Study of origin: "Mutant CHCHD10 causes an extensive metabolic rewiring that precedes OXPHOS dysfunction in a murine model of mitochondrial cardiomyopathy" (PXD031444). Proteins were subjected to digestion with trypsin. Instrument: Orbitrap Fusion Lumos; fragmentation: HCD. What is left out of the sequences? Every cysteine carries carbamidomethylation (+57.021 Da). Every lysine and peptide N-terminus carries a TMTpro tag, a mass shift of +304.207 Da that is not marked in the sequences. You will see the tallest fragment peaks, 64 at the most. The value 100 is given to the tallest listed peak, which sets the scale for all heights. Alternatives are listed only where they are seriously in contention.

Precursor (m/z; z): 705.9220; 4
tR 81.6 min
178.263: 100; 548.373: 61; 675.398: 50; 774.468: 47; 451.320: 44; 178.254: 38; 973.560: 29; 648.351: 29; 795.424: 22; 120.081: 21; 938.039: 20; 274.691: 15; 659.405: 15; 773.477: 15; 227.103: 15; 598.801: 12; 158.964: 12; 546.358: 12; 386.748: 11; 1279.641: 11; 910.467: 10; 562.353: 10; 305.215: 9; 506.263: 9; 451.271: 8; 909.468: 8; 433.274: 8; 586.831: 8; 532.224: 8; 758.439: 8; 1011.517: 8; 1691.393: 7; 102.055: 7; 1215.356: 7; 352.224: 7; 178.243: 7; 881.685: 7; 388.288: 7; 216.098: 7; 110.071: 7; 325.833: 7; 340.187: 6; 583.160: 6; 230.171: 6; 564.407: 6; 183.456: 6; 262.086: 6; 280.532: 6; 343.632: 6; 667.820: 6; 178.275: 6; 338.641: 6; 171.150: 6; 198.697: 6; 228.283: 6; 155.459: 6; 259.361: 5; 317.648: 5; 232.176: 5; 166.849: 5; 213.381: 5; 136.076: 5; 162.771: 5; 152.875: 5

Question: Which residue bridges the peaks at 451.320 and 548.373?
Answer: Peak-to-peak difference 97.053; matches proline (P), residue mass 97.053.

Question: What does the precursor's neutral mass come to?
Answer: From (m/z − 1.00728) × 4 we get 2819.659 Da.

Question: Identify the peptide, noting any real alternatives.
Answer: AGIEVPEIKEAEAVVEPK 99%

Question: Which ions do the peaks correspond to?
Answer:
m/z 102.055: immonium E
m/z 274.691: y2++
m/z 305.215: intact tag
m/z 340.187: int PEI
m/z 433.274: b2
m/z 451.320: y1
m/z 546.358: b3
m/z 548.373: y2
m/z 659.405: y3-H2O
m/z 675.398: b4
m/z 773.477: b9++
m/z 774.468: b5
m/z 938.039: b12++
m/z 973.560: b13++

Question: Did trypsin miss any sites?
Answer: Total missed: 1 (after K9).

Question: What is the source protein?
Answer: Peptidyl-glycine alpha-amidating monooxygenase (Pam, P97467), residues 826 to 843.

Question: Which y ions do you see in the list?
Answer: y1 and y2.